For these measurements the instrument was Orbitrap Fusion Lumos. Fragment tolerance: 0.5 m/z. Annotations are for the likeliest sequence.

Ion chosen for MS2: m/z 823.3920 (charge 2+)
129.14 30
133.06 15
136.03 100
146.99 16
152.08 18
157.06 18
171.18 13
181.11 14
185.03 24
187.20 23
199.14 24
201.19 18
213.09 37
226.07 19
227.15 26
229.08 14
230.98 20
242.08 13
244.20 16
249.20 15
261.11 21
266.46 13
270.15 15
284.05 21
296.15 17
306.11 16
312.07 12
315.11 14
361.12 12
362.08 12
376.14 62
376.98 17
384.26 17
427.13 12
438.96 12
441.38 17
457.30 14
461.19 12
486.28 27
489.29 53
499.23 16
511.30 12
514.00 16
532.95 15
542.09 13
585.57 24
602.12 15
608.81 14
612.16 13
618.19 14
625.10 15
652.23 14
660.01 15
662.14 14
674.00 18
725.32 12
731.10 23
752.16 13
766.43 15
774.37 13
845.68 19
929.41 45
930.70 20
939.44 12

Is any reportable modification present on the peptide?
Yes. Modification list: phosphorylation on Y11.

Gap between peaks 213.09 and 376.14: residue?
Observed difference: 163.05. Matching residue: tyrosine (Y). Residue mass: 163.06.

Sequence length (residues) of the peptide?
Number of residues: 13.

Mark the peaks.
  129.14 y1-H2O
  136.03 Y immonium
  146.99 y1
  185.03 a2
  213.09 b2
  376.14 b3
  376.98 b3 isotope
  461.19 a4
  489.29 y3 or b4
  618.19 y4
  929.41 y7

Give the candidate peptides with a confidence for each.
DPYLLDPTLEY(+79.97)VK, fairly high

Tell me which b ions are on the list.
b2 and b3.

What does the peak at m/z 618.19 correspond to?
Ion y4 is the peak at m/z 618.19: the last 4 residues (EYVK), charge 1+.

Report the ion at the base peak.
m/z 136.03 = Y immonium; the immonium ion of tyrosine.